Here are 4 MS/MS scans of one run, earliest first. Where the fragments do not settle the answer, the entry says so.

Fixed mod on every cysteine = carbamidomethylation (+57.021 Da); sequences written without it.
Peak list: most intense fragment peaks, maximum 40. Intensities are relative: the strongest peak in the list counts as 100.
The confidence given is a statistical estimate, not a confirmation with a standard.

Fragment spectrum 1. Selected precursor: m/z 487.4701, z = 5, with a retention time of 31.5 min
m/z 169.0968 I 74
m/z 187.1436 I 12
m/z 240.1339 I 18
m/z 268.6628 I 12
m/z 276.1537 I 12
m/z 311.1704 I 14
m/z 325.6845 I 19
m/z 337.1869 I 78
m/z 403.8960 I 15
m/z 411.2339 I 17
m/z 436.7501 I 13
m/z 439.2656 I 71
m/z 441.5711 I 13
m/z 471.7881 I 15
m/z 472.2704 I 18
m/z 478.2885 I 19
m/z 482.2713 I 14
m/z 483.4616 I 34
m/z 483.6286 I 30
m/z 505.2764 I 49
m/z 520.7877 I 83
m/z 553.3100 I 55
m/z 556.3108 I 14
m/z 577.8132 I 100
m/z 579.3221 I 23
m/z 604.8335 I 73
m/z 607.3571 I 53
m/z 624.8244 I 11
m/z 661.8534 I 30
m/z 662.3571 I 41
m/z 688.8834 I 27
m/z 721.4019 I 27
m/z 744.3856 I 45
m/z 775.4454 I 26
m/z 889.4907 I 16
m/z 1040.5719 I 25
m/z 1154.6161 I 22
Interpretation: K(gg)PAAAPAPAPAPAPAPAKPK(gg)EEK
Match confidence: 75%
Runners-up: none of these [25%]
Fragment assignments:
m/z 169.0968 I 74 internal-PA
m/z 187.1436 I 12 ?
m/z 240.1339 I 18 internal-PAA
m/z 268.6628 I 12 ?
m/z 276.1537 I 12 y2
m/z 311.1704 I 14 internal-PAAA
m/z 325.6845 I 19 b6++
m/z 337.1869 I 78 internal-APAP
m/z 403.8960 I 15 ?
m/z 411.2339 I 17 b3
m/z 436.7501 I 13 y6++
m/z 439.2656 I 71 ?
m/z 441.5711 I 13 ?
m/z 471.7881 I 15 ?
m/z 472.2704 I 18 y7++
m/z 478.2885 I 19 ?
m/z 482.2713 I 14 b4
m/z 483.4616 I 34 ?
m/z 483.6286 I 30 ?
m/z 505.2764 I 49 internal-PAPAPA
m/z 520.7877 I 83 y8++
m/z 553.3100 I 55 b5
m/z 556.3108 I 14 y9++
m/z 577.8132 I 100 b12++
m/z 579.3221 I 23 ?
m/z 604.8335 I 73 y10++
m/z 607.3571 I 53 ?
m/z 624.8244 I 11 ?
m/z 661.8534 I 30 b14++
m/z 662.3571 I 41 b14++ M+1
m/z 688.8834 I 27 y12++
m/z 721.4019 I 27 b7
m/z 744.3856 I 45 y5
m/z 775.4454 I 26 ?
m/z 889.4907 I 16 b9
m/z 1040.5719 I 25 y8
m/z 1154.6161 I 22 b12

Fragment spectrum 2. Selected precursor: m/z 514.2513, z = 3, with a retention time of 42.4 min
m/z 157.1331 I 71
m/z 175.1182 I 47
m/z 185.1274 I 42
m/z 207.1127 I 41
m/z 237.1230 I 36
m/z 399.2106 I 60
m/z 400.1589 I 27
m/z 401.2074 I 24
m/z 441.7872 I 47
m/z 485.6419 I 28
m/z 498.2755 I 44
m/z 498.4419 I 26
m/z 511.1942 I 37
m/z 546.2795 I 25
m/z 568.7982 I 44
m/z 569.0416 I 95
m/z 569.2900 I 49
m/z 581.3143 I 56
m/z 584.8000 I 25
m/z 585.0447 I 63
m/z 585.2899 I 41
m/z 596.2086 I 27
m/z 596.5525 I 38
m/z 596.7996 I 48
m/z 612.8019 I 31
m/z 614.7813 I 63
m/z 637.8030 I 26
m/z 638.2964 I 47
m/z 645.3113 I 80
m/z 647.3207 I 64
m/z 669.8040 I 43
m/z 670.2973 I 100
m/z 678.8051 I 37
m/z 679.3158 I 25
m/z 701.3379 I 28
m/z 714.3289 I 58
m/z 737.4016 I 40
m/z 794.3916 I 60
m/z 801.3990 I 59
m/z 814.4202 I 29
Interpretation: LAQSN(-nh3)GWGVM(ox)VSHR
Match confidence: 65%
Runners-up: LAQ(-nh3)SNGWGVM(ox)VSHR [5%]; none of these [30%]
Fragment assignments for the leading candidate:
m/z 157.1331 I 71 a2
m/z 175.1182 I 47 y1
m/z 185.1274 I 42 b2
m/z 207.1127 I 41 ?
m/z 237.1230 I 36 ?
m/z 399.2106 I 60 y3
m/z 400.1589 I 27 ?
m/z 401.2074 I 24 y7++
m/z 441.7872 I 47 ?
m/z 485.6419 I 28 ?
m/z 498.2755 I 44 y4
m/z 498.4419 I 26 ?
m/z 511.1942 I 37 ?
m/z 546.2795 I 25 ?
m/z 568.7982 I 44 ?
m/z 569.0416 I 95 ?
m/z 569.2900 I 49 ?
m/z 581.3143 I 56 y5-CH4SO
m/z 584.8000 I 25 ?
m/z 585.0447 I 63 ?
m/z 585.2899 I 41 ?
m/z 596.2086 I 27 ?
m/z 596.5525 I 38 ?
m/z 596.7996 I 48 ?
m/z 612.8019 I 31 ?
m/z 614.7813 I 63 y11++
m/z 637.8030 I 26 ?
m/z 638.2964 I 47 ?
m/z 645.3113 I 80 y5
m/z 647.3207 I 64 ?
m/z 669.8040 I 43 y12-H2O++
m/z 670.2973 I 100 y12-NH3++
m/z 678.8051 I 37 y12++
m/z 679.3158 I 25 ?
m/z 701.3379 I 28 ?
m/z 714.3289 I 58 y13++
m/z 737.4016 I 40 y7-CH4SO
m/z 794.3916 I 60 ?
m/z 801.3990 I 59 y7
m/z 814.4202 I 29 ?

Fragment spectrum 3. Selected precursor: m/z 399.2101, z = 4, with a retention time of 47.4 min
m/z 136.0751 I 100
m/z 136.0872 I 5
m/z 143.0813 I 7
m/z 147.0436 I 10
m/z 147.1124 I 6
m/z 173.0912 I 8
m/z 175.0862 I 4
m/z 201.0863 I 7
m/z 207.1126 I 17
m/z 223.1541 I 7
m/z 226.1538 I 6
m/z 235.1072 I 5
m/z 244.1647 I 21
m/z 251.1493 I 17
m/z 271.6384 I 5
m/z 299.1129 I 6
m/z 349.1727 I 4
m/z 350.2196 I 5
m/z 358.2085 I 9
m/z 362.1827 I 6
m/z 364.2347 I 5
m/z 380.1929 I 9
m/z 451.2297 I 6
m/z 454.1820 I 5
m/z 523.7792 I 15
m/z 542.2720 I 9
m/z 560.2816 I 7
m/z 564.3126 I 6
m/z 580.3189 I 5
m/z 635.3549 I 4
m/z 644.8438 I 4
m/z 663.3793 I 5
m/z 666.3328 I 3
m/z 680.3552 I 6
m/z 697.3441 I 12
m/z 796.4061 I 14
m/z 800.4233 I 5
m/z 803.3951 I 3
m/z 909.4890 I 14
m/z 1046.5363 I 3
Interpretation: YAAELHLVHW(ox)NPK
Match confidence: 75%
Runners-up: none of these [25%]
Fragment assignments:
m/z 136.0751 I 100 Y immonium
m/z 136.0872 I 5 ?
m/z 143.0813 I 7 internal-AA
m/z 147.0436 I 10 ?
m/z 147.1124 I 6 y1
m/z 173.0912 I 8 internal-AE-CO
m/z 175.0862 I 4 ?
m/z 201.0863 I 7 internal-AE
m/z 207.1126 I 17 a2
m/z 223.1541 I 7 internal-LH-CO
m/z 226.1538 I 6 y2-H2O
m/z 235.1072 I 5 b2
m/z 244.1647 I 21 y2
m/z 251.1493 I 17 internal-LH
m/z 271.6384 I 5 ?
m/z 299.1129 I 6 ?
m/z 349.1727 I 4 y5++
m/z 350.2196 I 5 internal-HLV
m/z 358.2085 I 9 y3
m/z 362.1827 I 6 internal-ELH-H2O
m/z 364.2347 I 5 internal-LHL
m/z 380.1929 I 9 internal-ELH
m/z 451.2297 I 6 internal-AELH
m/z 454.1820 I 5 internal-HW(ox)N
m/z 523.7792 I 15 y8++
m/z 542.2720 I 9 y4-H2O
m/z 560.2816 I 7 y4
m/z 564.3126 I 6 ?
m/z 580.3189 I 5 y9++
m/z 635.3549 I 4 ?
m/z 644.8438 I 4 y10++
m/z 663.3793 I 5 ?
m/z 666.3328 I 3 ?
m/z 680.3552 I 6 y11++
m/z 697.3441 I 12 y5
m/z 796.4061 I 14 y6
m/z 800.4233 I 5 ?
m/z 803.3951 I 3 ?
m/z 909.4890 I 14 y7
m/z 1046.5363 I 3 y8

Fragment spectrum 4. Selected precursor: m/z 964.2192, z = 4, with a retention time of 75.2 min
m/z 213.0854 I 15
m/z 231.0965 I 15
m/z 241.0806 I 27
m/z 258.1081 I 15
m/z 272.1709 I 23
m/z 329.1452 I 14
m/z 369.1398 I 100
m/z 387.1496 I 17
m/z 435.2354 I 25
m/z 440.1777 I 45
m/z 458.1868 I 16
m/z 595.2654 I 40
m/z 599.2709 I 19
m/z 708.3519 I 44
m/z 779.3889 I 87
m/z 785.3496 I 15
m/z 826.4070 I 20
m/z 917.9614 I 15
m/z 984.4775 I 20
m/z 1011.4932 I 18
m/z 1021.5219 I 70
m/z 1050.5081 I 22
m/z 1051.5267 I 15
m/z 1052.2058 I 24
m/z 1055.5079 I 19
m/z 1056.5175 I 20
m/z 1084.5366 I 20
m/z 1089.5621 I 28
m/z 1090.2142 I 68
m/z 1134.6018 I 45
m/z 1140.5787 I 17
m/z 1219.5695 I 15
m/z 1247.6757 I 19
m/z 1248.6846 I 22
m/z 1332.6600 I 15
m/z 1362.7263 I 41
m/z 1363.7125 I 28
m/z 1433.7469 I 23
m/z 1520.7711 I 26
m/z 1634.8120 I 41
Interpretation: EEQAEPDGTEVADKAAYLTSLNSADLLK(gg)ALCYPR as its M+1 isotope
Match confidence: 85%
Runners-up: none of these [15%]
Theoretical neutral mass: 3851.8524 Da
Explained intensity: 70%
Fragment assignments:
m/z 213.0854 I 15 internal-PD
m/z 231.0965 I 15 a2
m/z 241.0806 I 27 b2-H2O
m/z 258.1081 I 15 internal-EQ
m/z 272.1709 I 23 y2
m/z 329.1452 I 14 internal-EQA
m/z 369.1398 I 100 b3-H2O
m/z 387.1496 I 17 b3
m/z 435.2354 I 25 y3
m/z 440.1777 I 45 b4-H2O
m/z 458.1868 I 16 b4
m/z 595.2654 I 40 y4
m/z 599.2709 I 19 ?
m/z 708.3519 I 44 y5
m/z 779.3889 I 87 y6
m/z 785.3496 I 15 ?
m/z 826.4070 I 20 ?
m/z 917.9614 I 15 y15++
m/z 984.4775 I 20 ?
m/z 1011.4932 I 18 ?
m/z 1021.5219 I 70 y7
m/z 1050.5081 I 22 ?
m/z 1051.5267 I 15 ?
m/z 1052.2058 I 24 ?
m/z 1055.5079 I 19 ?
m/z 1056.5175 I 20 ?
m/z 1084.5366 I 20 ?
m/z 1089.5621 I 28 y29+++
m/z 1090.2142 I 68 ?
m/z 1134.6018 I 45 y8
m/z 1140.5787 I 17 ?
m/z 1219.5695 I 15 ?
m/z 1247.6757 I 19 y9
m/z 1248.6846 I 22 y9 M+1
m/z 1332.6600 I 15 ?
m/z 1362.7263 I 41 y10
m/z 1363.7125 I 28 ?
m/z 1433.7469 I 23 y11
m/z 1520.7711 I 26 y12
m/z 1634.8120 I 41 y13

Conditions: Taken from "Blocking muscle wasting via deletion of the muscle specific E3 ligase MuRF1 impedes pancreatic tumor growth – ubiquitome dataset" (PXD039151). The biological source of the sample is Mus musculus. Sample conditions: material: tibialis anterior muscle (pooled); extract: diGly (K-ε-GG) ubiquitin remnant peptide enrichment. Digest: trypsin. Instrument and fragmentation method: Orbitrap Fusion Lumos, HCD.